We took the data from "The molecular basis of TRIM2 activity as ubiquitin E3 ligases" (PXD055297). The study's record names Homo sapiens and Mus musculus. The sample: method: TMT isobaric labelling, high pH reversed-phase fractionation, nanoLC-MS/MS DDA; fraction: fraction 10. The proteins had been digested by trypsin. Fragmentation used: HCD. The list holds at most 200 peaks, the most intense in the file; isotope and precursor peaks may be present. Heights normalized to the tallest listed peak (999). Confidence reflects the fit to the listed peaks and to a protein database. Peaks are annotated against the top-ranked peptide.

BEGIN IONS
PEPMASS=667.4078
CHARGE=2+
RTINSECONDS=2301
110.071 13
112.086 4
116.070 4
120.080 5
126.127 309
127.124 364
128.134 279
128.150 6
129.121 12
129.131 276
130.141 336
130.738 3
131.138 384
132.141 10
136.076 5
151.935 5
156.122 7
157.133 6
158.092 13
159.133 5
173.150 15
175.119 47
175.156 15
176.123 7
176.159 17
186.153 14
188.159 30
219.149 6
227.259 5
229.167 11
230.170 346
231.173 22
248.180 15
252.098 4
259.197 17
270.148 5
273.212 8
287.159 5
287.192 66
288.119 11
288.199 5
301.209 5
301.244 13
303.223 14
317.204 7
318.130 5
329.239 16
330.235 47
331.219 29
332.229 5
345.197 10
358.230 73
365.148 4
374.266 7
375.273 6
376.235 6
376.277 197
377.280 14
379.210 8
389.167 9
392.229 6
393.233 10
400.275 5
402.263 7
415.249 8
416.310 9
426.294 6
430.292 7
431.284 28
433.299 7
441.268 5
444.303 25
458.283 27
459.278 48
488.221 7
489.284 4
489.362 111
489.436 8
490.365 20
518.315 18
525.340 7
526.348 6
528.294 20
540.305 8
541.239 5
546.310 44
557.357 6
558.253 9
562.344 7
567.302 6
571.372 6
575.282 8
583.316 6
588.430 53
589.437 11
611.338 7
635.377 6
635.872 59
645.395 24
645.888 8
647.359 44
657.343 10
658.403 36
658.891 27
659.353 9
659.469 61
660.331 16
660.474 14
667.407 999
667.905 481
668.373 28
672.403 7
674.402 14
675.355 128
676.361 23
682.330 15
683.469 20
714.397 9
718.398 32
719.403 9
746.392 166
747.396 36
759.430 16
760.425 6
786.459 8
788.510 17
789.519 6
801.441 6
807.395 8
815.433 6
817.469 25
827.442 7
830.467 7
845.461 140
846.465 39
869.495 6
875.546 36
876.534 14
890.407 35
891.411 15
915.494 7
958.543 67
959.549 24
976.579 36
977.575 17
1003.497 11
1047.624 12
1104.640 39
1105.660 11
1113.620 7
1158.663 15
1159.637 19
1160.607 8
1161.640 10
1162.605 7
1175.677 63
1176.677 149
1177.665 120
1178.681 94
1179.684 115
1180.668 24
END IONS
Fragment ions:
mz,ion
376.28,y1
489.36,y2
588.43,y3
659.47,y4
330.24,y4++
788.51,y5
875.55,y6
1047.62,y8
287.19,b1
358.23,b2
459.28,b3
546.31,b4
675.36,b5
746.39,b6
845.46,b7
958.54,b8
441.27,b3-H2O
528.29,b4-H2O
657.34,b5-H2O
827.44,b7-H2O
259.20,a1
431.28,a3
518.32,a4
647.36,a5
718.40,a6
817.47,a7
658.40,precursor-H2O++
658.89,precursor-NH3++
667.41,precursor++
288.12,int(SEA)
318.13,int(TSE)
389.17,int(ATSE)
230.17,cleaved tag
126.13,tag reporter
127.12,tag reporter
128.13,tag reporter
129.13,tag reporter
130.14,tag reporter
131.14,tag reporter
132.14,tag reporter iso1
231.17,cleaved tag iso1
377.28,y1 iso1
490.37,y2 iso1
589.44,y3 iso1
660.47,y4 iso1
667.91,precursor++ iso1
676.36,b5 iso1
719.40,a6 iso1
747.40,b6 iso1
789.52,y5 iso1
846.47,b7 iso1
959.55,b8 iso1
Candidate sequences: {"[+229.1629]-GATSEAVLK[+229.1629]": "99%"}
Modifications: a TMT 6/10/11-plex tag on the N-terminus and a TMT 6/10/11-plex tag on K9
Elemental formula: C53[13C]8H106N12[15N]2O18
Error: -0.6 ppm
Cleavages seen: 8 of 8
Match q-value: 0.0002
Observed mass: 1332.801 Da